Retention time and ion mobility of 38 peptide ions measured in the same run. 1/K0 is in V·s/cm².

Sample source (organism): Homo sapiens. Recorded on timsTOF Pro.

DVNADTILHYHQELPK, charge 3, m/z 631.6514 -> 1/K0 0.921, RT 54.8 min
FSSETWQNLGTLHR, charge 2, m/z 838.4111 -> 1/K0 1.099, RT 53.1 min
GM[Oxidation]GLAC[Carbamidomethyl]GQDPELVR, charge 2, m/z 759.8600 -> 1/K0 1.023, RT 42.0 min
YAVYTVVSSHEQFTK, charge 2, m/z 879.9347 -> 1/K0 1.139, RT 48.9 min
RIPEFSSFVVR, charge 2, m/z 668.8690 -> 1/K0 0.996, RT 58.9 min
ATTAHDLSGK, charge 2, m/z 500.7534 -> 1/K0 0.833, RT 0.8 min
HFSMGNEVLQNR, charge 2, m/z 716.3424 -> 1/K0 0.992, RT 38.5 min
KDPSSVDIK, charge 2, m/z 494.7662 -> 1/K0 0.833, RT 17.1 min
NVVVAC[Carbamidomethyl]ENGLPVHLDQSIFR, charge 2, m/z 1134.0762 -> 1/K0 1.289, RT 76.6 min
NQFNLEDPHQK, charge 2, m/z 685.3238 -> 1/K0 0.982, RT 29.2 min
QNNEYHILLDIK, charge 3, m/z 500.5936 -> 1/K0 0.837, RT 56.6 min
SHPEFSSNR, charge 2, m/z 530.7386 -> 1/K0 0.848, RT 8.1 min
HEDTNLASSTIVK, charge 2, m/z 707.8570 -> 1/K0 0.979, RT 31.8 min
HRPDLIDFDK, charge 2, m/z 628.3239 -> 1/K0 0.917, RT 36.8 min
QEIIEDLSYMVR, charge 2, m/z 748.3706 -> 1/K0 1.023, RT 78.0 min
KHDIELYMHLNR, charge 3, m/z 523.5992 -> 1/K0 0.828, RT 37.4 min
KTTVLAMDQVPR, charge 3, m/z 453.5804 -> 1/K0 0.778, RT 39.8 min
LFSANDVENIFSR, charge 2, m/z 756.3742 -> 1/K0 1.033, RT 80.0 min
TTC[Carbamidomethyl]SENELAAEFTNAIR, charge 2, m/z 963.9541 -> 1/K0 1.138, RT 73.0 min
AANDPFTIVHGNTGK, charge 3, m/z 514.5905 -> 1/K0 0.827, RT 42.5 min
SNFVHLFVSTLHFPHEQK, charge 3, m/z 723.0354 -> 1/K0 1.020, RT 70.2 min
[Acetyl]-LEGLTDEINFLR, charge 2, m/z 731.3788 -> 1/K0 1.001, RT 95.6 min
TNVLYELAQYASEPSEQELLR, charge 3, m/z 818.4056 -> 1/K0 0.952, RT 99.4 min
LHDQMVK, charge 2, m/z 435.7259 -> 1/K0 0.806, RT 6.7 min
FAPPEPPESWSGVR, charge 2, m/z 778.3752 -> 1/K0 1.018, RT 60.6 min
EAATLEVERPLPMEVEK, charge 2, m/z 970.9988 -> 1/K0 1.193, RT 56.5 min
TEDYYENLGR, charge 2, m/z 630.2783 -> 1/K0 0.922, RT 39.3 min
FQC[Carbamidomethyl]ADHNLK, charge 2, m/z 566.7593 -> 1/K0 0.909, RT 17.7 min
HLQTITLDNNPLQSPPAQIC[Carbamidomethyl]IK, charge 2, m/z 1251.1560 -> 1/K0 1.346, RT 70.9 min
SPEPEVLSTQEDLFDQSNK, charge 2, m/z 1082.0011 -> 1/K0 1.234, RT 66.0 min
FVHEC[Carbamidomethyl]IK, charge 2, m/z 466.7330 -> 1/K0 0.824, RT 19.3 min
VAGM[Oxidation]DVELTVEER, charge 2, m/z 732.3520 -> 1/K0 1.015, RT 44.7 min
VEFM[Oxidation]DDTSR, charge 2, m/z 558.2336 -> 1/K0 0.884, RT 26.3 min
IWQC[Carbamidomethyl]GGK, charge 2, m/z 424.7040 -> 1/K0 0.778, RT 18.0 min
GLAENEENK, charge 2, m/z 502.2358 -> 1/K0 0.835, RT 9.3 min
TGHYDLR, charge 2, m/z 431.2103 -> 1/K0 0.805, RT 12.0 min
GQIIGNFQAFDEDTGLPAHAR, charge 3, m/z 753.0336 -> 1/K0 0.978, RT 67.4 min
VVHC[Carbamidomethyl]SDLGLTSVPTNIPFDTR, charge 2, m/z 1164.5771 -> 1/K0 1.289, RT 71.7 min